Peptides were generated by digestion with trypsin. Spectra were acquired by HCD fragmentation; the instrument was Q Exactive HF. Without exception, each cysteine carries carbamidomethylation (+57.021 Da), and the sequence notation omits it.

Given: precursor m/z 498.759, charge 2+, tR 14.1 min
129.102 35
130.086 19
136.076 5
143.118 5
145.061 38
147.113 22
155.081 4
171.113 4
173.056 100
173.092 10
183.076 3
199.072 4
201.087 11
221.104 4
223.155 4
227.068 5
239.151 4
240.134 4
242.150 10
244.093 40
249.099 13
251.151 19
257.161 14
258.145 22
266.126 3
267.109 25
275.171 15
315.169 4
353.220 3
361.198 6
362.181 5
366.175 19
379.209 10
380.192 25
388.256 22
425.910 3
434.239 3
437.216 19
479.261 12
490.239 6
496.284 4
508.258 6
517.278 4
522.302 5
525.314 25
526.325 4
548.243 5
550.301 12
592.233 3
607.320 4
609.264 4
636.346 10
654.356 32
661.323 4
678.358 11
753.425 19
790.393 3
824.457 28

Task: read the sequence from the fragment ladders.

With a charge of 2+, the precursor at m/z 498.759 amounts to 995.503 Da as a neutral molecule.

For the y series, read from the C-terminus and start from water plus a proton (19.018):
y1 147.113: +128.095 = K
y2 275.171: +128.058 = Q
y3 388.256: +113.085 = L/I
y4 525.314: +137.058 = H
y5 654.356: +129.042 = E
y6 753.425: +99.069 = V
y7 824.457: +71.032 = A
From the final y ion to the full peptide (MH+): 172.05 = perhaps D + G (order unknown)

b series read N-terminus first; origin at a proton (1.007):
b? 173.056: +172.049 = perhaps D + G (order unknown)
b? 244.093: +71.037 = A
b? 609.264: +365.171 = unidentified residues
Beyond the last b ion, up to the whole peptide (MH+, less water): 369.24 = unidentified residues

Putting the steps together: {172.049}AVEHLQK. This is not a full sequence. Each L may be isoleucine.

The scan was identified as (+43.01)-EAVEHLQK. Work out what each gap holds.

172.049: (+43.01)-E, 172.048 by calculation
Its calculated mass is 995.504 Da, and the precursor gives 995.503.

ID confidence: highly likely
Fragment annotation: 129.102 y1-H2O, 130.086 y1-NH3, 143.118 int(AV-CO), 145.061 a1, 147.113 y1, 171.113 int(AV), 173.056 b1, 223.155 int(HL-CO), 242.150 int(LQ), 244.093 b2, 249.099 int(EH-H2O), 251.151 int(HL), 257.161 y2-H2O, 258.145 y2-NH3, 267.109 int(EH), 275.171 y2, 315.169 a3, 362.181 int(EHL-H2O), 366.175 int(VEH), 379.209 int(HLQ), 380.192 int(EHL), 388.256 y3, 437.216 int(AVEH), 479.261 int(VEHL), 525.314 y4, 609.264 b5, 636.346 y5-H2O, 654.356 y5, 753.425 y6, 824.457 y7